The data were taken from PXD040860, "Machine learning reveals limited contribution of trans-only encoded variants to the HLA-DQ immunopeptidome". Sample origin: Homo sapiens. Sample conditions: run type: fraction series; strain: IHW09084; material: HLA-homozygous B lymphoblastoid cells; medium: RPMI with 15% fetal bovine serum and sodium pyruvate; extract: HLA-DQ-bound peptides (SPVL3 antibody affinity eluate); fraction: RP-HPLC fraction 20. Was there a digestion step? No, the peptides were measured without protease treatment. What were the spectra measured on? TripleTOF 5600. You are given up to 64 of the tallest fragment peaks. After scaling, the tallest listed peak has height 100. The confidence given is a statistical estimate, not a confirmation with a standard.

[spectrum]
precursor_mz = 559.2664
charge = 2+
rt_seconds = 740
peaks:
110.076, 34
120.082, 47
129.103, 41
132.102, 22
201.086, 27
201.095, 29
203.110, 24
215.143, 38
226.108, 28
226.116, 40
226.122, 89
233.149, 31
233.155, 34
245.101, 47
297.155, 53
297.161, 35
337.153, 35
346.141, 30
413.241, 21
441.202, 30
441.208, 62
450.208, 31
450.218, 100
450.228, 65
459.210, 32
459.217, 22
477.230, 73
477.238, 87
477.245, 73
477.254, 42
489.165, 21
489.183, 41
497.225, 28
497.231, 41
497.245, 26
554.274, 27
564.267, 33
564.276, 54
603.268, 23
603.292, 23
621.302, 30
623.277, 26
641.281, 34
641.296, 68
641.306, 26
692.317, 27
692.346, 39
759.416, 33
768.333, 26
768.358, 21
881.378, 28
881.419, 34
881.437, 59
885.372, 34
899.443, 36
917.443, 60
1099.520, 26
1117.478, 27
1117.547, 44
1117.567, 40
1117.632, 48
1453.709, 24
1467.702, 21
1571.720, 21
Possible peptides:
1) AEPQAGSPM[Oxidation]TL	0.99
Intensity explained: 30%
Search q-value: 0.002
Protein match: Fc receptor-like A (FCRLA, Q7L513)
Taxon: Homo sapiens
Peak assignments: 132.102 y1; 201.086 b2; 215.143 y2-H2O; 233.149 y2; 297.155 internal PQA; 346.141 internal PM[Oxidation]T; 413.241 y4-CH4SO; 441.208 internal PQAGS; 477.238 y4; 497.231 b5; 564.267 y5; 603.292 y6-H2O; 621.302 y6; 623.277 b7-H2O; 641.296 b7; 692.317 y7; 885.372 b9; 899.443 y9-H2O; 917.443 y9